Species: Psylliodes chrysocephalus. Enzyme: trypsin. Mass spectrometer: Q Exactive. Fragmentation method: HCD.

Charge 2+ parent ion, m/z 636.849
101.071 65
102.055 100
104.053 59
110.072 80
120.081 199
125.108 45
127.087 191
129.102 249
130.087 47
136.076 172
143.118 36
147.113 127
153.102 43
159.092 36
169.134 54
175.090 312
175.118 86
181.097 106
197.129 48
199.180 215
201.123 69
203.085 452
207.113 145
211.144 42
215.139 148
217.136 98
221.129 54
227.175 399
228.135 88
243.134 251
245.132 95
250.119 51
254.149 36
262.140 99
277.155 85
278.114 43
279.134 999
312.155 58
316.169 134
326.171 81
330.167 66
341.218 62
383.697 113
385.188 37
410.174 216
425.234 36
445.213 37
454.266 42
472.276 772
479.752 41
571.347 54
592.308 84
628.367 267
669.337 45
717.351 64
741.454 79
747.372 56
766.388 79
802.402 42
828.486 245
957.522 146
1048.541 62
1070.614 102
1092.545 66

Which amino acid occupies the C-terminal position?
K, lysine.

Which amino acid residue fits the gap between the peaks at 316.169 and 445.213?
The residue mass of glutamate (E) is 129.043, which matches the gap of 129.044.

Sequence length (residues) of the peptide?
It has 12 residues.

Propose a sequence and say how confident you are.
AMLESIGVPLDK
Reliability: firm
Other possibilities: none

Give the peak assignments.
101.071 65 unassigned
102.055 100 immonium E
104.053 59 immonium M
110.072 80 unassigned
120.081 199 unassigned
125.108 45 unassigned
127.087 191 unassigned
129.102 249 y1-H2O+
130.087 47 y1-NH3+
136.076 172 unassigned
143.118 36 unassigned
147.113 127 y1+
153.102 43 unassigned
159.092 36 unassigned
169.134 54 unassigned
175.090 312 a2+
175.118 86 unassigned
181.097 106 unassigned
197.129 48 unassigned
199.180 215 unassigned
201.123 69 unassigned
203.085 452 b2+
207.113 145 unassigned
211.144 42 unassigned
215.139 148 unassigned
217.136 98 unassigned
221.129 54 unassigned
227.175 399 unassigned
228.135 88 unassigned
243.134 251 unassigned
245.132 95 unassigned
250.119 51 unassigned
254.149 36 internal GVP
262.140 99 y2+
277.155 85 unassigned
278.114 43 unassigned
279.134 999 unassigned
312.155 58 internal LES-H2O
316.169 134 b3+
326.171 81 internal PLD
330.167 66 internal LES
341.218 62 unassigned
383.697 113 unassigned
385.188 37 unassigned
410.174 216 unassigned
425.234 36 unassigned
445.213 37 b4+
454.266 42 y4-H2O+
472.276 772 y4+
479.752 41 unassigned
571.347 54 y5+
592.308 84 unassigned
628.367 267 y6+
669.337 45 unassigned
717.351 64 unassigned
741.454 79 y7+
747.372 56 unassigned
766.388 79 unassigned
802.402 42 unassigned
828.486 245 y8+
957.522 146 y9+
1048.541 62 unassigned
1070.614 102 y10+
1092.545 66 unassigned